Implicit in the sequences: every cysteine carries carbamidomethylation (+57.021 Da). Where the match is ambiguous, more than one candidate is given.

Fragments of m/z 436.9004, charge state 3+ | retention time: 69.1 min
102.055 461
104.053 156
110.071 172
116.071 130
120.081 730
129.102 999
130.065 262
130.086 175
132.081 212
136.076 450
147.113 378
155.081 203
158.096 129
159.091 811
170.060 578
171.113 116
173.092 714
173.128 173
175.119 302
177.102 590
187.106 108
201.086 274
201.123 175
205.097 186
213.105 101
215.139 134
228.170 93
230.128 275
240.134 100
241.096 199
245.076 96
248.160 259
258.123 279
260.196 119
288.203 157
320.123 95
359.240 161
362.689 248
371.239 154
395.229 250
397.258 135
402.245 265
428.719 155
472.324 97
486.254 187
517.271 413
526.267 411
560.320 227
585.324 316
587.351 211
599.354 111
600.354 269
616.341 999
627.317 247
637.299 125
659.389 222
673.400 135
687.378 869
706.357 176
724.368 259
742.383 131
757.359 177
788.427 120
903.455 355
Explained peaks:
| m/z | ion |
|---|---|
| 147.113 | y1 |
| 248.160 | y2 |
| 395.229 | y3 |
| 526.267 | y4 |
| 627.317 | y5 |
| 724.368 | y6 |
| 362.689 | y6++ |
| 228.170 | b2 |
| 585.324 | b5 |
| 129.102 | y1-H2O |
| 130.086 | y1-NH3 |
| 116.071 | y2-NH3++ |
| 706.357 | y6-H2O |
| 486.254 | int. KELD |
| 102.055 | immonium E |
| 104.053 | immonium M |
| 120.081 | immonium F |
Suggested sequence: VKELDPTMFTK
Confidence: confident
PTMs: none | Error: -0.1 ppm | Share of listed intensity explained: 31% | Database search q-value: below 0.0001 | Neutral mass: 1307.679 Da
Further peaks fit a co-eluting peptide: AEGFDEVYHLK (3+, m/z 436.55): b2 201.086, y2 260.196, y3 397.258, y4 560.320, y5 659.389, y6 788.427, y7 903.455

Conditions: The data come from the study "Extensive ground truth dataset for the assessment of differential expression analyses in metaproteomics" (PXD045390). Protein cleavage by trypsin. Recorded with HCD fragmentation (instrument: Orbitrap Exploris 480).